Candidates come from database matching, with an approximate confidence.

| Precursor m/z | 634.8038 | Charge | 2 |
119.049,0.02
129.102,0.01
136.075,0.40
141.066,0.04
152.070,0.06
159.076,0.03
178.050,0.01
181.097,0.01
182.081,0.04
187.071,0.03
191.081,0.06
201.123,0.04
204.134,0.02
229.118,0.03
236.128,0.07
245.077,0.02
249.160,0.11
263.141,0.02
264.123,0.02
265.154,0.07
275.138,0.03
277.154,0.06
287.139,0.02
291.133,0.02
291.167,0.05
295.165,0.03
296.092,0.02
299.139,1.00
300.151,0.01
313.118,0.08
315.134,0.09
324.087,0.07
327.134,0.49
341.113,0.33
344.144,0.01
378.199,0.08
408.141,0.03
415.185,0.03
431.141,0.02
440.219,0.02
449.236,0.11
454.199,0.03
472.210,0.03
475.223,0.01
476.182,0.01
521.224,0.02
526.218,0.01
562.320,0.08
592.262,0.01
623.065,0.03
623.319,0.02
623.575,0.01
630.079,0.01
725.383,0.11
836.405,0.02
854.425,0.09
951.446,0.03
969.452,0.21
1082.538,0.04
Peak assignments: y2 +GK = 204.13, y3 +S = 291.17, y4 +S = 378.20, y5 +A = 449.24, y6 +L = 562.32, y7 +Y = 725.38, y8 +E = 854.43, y9 +D = 969.45, y10 +I = 1082.54, b2 +AD = 187.07, b4 +ID = 415.19, y1-H2O = 129.10, y9-H2O = 951.45, b5-H2O = 526.22, a2 = 159.08, int DID = 344.14, int DEY = 408.14, int IDEY = 521.22, Imm-Y = 136.08
Peptide candidates:
* ADIDEYLASSGK - almost certain, 99%
PTMs: none; Elemental formula: C54H85N13O22; Explained intensity: 31%; Bonds covered: 9 of 11; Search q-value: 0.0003; Neutral mass: 1267.593 Da; Order taken from the database: A1-D2, G11-K12

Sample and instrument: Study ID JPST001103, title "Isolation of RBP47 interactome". In terms of species, the sample is from Arabidopsis thaliana. Conditions of this sample: material: leaf; extract: anti-GFP immunoprecipitate, on-bead tryptic digest. Proteolysis was carried out with trypsin. Analysis was carried out on LTQ Orbitrap.